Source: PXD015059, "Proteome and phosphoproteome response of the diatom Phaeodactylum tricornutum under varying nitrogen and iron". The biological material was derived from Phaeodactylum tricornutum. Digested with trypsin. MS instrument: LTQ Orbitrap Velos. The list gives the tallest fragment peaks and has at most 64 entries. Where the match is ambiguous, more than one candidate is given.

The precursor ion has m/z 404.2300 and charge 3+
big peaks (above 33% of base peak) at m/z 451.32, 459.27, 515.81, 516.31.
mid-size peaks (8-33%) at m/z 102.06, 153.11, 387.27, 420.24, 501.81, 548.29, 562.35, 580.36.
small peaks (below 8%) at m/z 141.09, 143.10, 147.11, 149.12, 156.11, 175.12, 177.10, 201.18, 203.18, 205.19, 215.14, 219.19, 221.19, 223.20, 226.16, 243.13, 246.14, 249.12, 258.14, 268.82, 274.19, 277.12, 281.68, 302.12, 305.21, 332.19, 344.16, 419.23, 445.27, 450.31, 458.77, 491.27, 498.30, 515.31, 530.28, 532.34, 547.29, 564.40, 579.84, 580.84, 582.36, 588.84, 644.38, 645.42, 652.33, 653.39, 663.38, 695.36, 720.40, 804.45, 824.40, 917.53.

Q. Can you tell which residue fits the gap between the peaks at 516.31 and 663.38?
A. The gap is 147.07, which matches phenylalanine (F), residue mass 147.07.

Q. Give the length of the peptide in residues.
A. Its length is 8 residues.

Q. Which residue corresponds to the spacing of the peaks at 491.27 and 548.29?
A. Observed difference: 57.02. Matching residue: glycine (G). Residue mass: 57.02.

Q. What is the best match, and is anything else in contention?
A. [+304.2054]-DAGFEIVR
Certainty: confident
Alternative assignments: none found

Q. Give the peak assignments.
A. immonium E (102.06); y1 (175.12); y2 (274.19); y5^2 (332.19); y3 (387.27); b1 (420.24); b2 (491.27); y4-H2O (498.30); y4 (516.31); b3-H2O (530.28); b3 (548.29); y5 (663.38); b4 (695.36); y6 (720.40); b5 (824.40)

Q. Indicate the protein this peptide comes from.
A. Methyltransferase (PTTT1_LOCUS47753, A0A8J9X895), residues 206 to 213.

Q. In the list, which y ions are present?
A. y1, y2, y3, y4, y5 and y6.

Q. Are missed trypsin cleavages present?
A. Zero.

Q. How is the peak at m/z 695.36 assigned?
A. m/z 695.36 is labelled b4, which refers to the first 4 residues (DAGF), charge 1+.